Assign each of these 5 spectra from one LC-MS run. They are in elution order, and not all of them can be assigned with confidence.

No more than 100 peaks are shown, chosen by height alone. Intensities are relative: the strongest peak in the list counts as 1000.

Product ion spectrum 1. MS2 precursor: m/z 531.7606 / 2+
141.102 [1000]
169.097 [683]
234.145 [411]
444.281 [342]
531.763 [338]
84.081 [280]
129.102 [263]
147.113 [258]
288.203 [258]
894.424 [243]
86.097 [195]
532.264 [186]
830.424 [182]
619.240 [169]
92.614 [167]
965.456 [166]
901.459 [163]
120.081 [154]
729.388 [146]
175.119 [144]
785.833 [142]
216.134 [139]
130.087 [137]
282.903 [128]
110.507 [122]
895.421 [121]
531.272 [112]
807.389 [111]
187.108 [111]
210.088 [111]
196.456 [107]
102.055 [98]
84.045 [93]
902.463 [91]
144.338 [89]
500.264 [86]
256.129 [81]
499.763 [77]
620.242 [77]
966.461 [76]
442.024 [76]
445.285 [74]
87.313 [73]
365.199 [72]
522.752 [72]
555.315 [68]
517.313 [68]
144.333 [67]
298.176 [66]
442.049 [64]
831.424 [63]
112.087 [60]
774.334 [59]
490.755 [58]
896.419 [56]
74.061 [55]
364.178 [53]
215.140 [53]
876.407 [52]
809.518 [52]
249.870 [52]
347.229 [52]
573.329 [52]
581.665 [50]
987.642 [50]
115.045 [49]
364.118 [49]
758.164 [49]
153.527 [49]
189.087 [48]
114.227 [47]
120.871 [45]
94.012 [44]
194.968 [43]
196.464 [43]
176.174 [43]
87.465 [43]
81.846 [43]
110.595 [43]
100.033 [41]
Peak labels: 84.045 = imm. E-18, 84.081 = imm. K-17, 86.097 = imm. L/I, 102.055 = imm. E, 129.102 = y1-18, 130.087 = y1-17, 141.102 = a2, 147.113 = y1, 169.097 = b2, 216.134 = y2-18, 234.145 = y2, 256.129 = b3, 298.176 = int PIS, 347.229 = y3, 364.118 = int SM[Oxidation]E, 444.281 = y4, 445.285 = y4 isotope, 499.763 = p-64^2+, 500.264 = p-64^2+ isotope, 522.752 = p-18^2+, 531.763 = p^2+, 532.264 = p^2+ isotope, 555.315 = y5-18, 573.329 = y5, 619.240 = b6, 620.242 = b6 isotope, 807.389 = y7, 830.424 = y8-64, 831.424 = y8-64 isotope, 876.407 = y8-18, 894.424 = y8, 895.421 = y8 isotope, 896.419 = y8 2nd isotope, 901.459 = y9-64, 902.463 = y9-64 isotope, 965.456 = y9, 966.461 = y9 isotope
Matches:
1) PASSM[Oxidation]EPISK, high, 99%
Modifications: oxidation on M5
Molecular formula: C44H75N11O17S
Mass error: +0.3 ppm
Order taken from the database: S4-M5

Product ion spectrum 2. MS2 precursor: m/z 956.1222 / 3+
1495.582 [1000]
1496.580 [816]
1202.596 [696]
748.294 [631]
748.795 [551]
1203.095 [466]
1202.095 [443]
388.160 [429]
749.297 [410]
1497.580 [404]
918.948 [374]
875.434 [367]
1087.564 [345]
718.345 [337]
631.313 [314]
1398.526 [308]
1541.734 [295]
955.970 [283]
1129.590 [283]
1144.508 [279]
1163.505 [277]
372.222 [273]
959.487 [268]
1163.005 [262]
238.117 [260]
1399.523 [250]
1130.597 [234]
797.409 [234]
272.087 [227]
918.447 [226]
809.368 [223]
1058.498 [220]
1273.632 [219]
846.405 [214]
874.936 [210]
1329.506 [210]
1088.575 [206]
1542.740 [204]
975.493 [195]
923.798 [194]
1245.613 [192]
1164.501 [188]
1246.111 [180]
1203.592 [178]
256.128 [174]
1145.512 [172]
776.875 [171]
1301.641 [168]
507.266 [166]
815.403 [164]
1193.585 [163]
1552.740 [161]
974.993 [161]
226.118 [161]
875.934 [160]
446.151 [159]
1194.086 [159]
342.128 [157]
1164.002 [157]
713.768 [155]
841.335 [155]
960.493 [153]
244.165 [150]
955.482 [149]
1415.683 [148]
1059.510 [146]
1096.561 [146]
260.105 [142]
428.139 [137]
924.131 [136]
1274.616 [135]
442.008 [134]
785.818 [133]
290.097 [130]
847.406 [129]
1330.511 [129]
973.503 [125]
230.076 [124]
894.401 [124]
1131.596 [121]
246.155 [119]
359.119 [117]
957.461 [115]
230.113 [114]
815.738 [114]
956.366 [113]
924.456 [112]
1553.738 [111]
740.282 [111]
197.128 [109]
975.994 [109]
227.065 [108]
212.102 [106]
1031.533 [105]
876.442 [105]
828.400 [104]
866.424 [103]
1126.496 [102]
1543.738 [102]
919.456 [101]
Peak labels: 230.076 = int GN[Deamidated]G, 272.087 = b3-18, 290.097 = b3, 342.128 = int PDE, 359.119 = b4-18, 446.151 = b5-18, 631.313 = y6, 718.345 = y7, 776.875 = y15^2+, 828.400 = y8-18, 846.405 = y8, 847.406 = y8 isotope, 866.424 = y17-17^2+, 874.936 = y17^2+, 875.434 = y17^2+ isotope, 875.934 = y17^2+ 2nd isotope, 876.442 = y17^2+ 3rd isotope, 918.447 = y18^2+, 918.948 = y18^2+ isotope, 919.456 = y18^2+ 2nd isotope, 959.487 = y9, 960.493 = y9 isotope, 974.993 = y19^2+, 975.493 = y19^2+ isotope, 975.994 = y19^2+ 2nd isotope, 1031.533 = y20^2+, 1129.590 = y11, 1130.597 = y11 isotope, 1131.596 = y11 2nd isotope, 1193.585 = y23-17^2+, 1194.086 = y23-17^2+ isotope, 1202.095 = y23^2+, 1202.596 = y23^2+ isotope, 1203.095 = y23^2+ 2nd isotope, 1203.592 = y23^2+ 3rd isotope, 1245.613 = y24^2+, 1246.111 = y24^2+ isotope, 1301.641 = y13, 1415.683 = y14, 1552.740 = y15, 1553.738 = y15 isotope
Matches:
1) SSDSSPDELLSPVHNGN[Deamidated]GILQSPNTGSR, high, 98%
Modifications: deamidation on N17
Molecular formula: C117H188N36O48
Mass error: +2.5 ppm
Order taken from the database: S1-D3, P6-E8, P12-V13, G16-N17, G18-I19, P23-R28

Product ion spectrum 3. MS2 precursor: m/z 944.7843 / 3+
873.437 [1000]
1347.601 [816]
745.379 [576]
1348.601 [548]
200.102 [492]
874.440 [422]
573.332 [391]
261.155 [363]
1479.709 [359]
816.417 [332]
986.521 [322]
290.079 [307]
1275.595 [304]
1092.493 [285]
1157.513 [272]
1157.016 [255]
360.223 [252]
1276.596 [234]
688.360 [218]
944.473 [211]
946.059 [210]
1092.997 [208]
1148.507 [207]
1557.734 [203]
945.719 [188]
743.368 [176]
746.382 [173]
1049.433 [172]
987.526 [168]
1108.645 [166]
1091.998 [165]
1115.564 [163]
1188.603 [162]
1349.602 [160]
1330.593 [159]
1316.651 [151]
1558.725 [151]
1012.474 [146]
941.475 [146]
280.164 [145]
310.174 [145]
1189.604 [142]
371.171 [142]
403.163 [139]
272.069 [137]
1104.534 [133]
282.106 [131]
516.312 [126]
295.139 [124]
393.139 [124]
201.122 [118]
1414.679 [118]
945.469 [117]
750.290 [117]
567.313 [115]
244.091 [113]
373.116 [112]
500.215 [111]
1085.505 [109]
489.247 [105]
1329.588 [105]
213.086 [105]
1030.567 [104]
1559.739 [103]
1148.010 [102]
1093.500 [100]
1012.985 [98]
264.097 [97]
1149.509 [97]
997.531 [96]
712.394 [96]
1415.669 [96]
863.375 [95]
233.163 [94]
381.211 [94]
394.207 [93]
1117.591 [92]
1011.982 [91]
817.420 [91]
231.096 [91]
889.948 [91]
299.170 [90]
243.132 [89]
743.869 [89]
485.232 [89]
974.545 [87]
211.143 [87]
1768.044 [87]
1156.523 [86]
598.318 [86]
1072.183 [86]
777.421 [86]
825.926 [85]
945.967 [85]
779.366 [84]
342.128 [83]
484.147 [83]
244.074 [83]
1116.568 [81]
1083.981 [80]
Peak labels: 200.102 = b2, 211.143 = int PI, 213.086 = int DP, 243.132 = int EL, 244.091 = int AGN[Deamidated], 261.155 = y2, 272.069 = int C[Carbamidomethyl]E-18, 290.079 = int C[Carbamidomethyl]E, 299.170 = b3, 360.223 = y3, 371.171 = int PIC[Carbamidomethyl], 403.163 = int IC[Carbamidomethyl]E, 485.232 = b5, 500.215 = int PIC[Carbamidomethyl]E, 516.312 = y5, 573.332 = y6, 598.318 = b6, 688.360 = y7, 743.368 = y15^2+, 743.869 = y15^2+ isotope, 745.379 = y8, 746.382 = y8 isotope, 779.366 = b14^2+, 816.417 = y9, 817.420 = y9 isotope, 873.437 = y10, 874.440 = y10 isotope, 986.521 = y11, 987.526 = y11 isotope, 1085.505 = b10, 1115.564 = y12, 1116.568 = y12 isotope, 1275.595 = y13, 1276.596 = y13 isotope, 1329.588 = b12-18, 1330.593 = b12-18 isotope, 1347.601 = b12, 1348.601 = b12 isotope, 1349.602 = b12 2nd isotope, 1557.734 = b14, 1558.725 = b14 isotope, 1559.739 = b14 2nd isotope
Matches:
1) AQVGELKDEDFDPIC[Carbamidomethyl]ELGAGN[Deamidated]GGVVNK, high, 99%
Modifications: carbamidomethylation on C15 and deamidation on N21
Molecular formula: C120H190N32O45S
Mass error: +1.0 ppm
Order taken from the database: A1-Q2, G4-E5, K7-D10, F11-D12, P13-I14, G23-V24, N26-K27

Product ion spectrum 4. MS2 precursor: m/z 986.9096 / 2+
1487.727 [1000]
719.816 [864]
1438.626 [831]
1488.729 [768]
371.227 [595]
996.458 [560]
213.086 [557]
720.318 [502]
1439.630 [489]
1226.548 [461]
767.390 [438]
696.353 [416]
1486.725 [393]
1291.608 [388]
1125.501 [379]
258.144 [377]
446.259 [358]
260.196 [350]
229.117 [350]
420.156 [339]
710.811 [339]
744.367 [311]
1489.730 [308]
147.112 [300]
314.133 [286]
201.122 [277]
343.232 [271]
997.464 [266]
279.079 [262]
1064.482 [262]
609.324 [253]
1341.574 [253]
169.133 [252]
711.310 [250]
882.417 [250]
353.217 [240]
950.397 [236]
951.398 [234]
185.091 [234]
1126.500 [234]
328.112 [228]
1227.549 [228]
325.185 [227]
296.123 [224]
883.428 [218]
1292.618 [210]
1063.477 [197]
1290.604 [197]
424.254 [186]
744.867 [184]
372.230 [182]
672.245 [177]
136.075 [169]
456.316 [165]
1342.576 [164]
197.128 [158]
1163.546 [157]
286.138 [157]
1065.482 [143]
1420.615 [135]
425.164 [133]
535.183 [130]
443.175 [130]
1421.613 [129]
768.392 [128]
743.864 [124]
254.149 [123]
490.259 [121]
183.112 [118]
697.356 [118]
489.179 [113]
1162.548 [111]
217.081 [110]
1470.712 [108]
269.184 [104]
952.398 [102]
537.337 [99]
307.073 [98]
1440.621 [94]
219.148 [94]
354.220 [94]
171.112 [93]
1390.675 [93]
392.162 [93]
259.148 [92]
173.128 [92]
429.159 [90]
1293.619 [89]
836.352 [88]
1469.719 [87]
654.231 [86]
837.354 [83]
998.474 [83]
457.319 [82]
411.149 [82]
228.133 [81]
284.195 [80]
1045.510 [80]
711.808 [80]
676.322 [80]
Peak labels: 136.075 = imm. Y, 147.112 = y1, 185.091 = int DP-28, 201.122 = int LD-28, 213.086 = int DP, 217.081 = int DT, 229.117 = int LD, 260.196 = y2, 279.079 = a2, 296.123 = int PDT-18, 307.073 = b2, 314.133 = int PDT, 328.112 = int DPD, 371.227 = y3-18, 372.230 = y3-18 isotope, 392.162 = a3, 420.156 = b3, 429.159 = int DPDT, 443.175 = int PDTE, 446.259 = y4, 535.183 = b4, 609.324 = y5, 672.245 = int PDTEND, 696.353 = y6, 697.356 = y6 isotope, 710.811 = y13-18^2+, 711.310 = y13-18^2+ isotope, 711.808 = y13-18^2+ 2nd isotope, 719.816 = y13^2+, 720.318 = y13^2+ isotope, 767.390 = y7, 768.392 = y7 isotope, 882.417 = y8, 883.428 = y8 isotope, 996.458 = y9, 997.464 = y9 isotope, 998.474 = y9 2nd isotope, 1125.501 = y10, 1126.500 = y10 isotope, 1226.548 = y11, 1227.549 = y11 isotope, 1341.574 = y12, 1342.576 = y12 isotope, 1420.615 = y13-18, 1421.613 = y13-18 isotope, 1438.626 = y13, 1439.630 = y13 isotope, 1440.621 = y13 2nd isotope
Matches:
1) C[Pyro-carbamidomethyl]YLDPDTENDASYGELK, medium, 75%

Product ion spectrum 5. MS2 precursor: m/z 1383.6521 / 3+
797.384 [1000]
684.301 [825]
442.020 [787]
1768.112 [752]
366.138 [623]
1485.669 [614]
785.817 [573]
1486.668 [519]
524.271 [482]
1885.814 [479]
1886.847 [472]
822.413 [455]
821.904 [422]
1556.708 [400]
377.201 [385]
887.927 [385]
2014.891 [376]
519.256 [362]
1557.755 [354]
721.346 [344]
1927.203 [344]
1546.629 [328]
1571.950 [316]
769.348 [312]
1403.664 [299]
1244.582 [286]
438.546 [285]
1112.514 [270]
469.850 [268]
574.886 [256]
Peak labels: 377.201 = y3, 519.256 = b5, 524.271 = y4, 684.301 = y5, 769.348 = b7, 797.384 = y6, 1112.514 = y9, 1485.669 = y12, 1486.668 = y12 isotope, 1556.708 = y13, 1885.814 = y17
Matches:
1) TGNVFYSPFSISSALAMVMMGAGGNTANQMSEVLC[Carbamidomethyl]FTEK via the M+1 peak, low, 60%
2) TGNVFYSPFSISSALAMVMMGAGGN[Deamidated]TANQMSEVLC[Carbamidomethyl]FTEK, very low, 30%

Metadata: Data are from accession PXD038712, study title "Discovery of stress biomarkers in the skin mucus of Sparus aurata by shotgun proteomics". Sample from Sparus aurata. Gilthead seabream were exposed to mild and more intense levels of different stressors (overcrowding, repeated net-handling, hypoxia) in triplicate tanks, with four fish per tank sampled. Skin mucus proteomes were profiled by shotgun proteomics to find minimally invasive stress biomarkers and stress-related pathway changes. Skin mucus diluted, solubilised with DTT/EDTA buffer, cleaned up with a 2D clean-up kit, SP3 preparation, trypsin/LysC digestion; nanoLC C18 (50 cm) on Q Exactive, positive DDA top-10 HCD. Sample details: material: skin mucus; treatment: hypoxia. The digestion used trypsin. Instrument for these spectra: Q Exactive.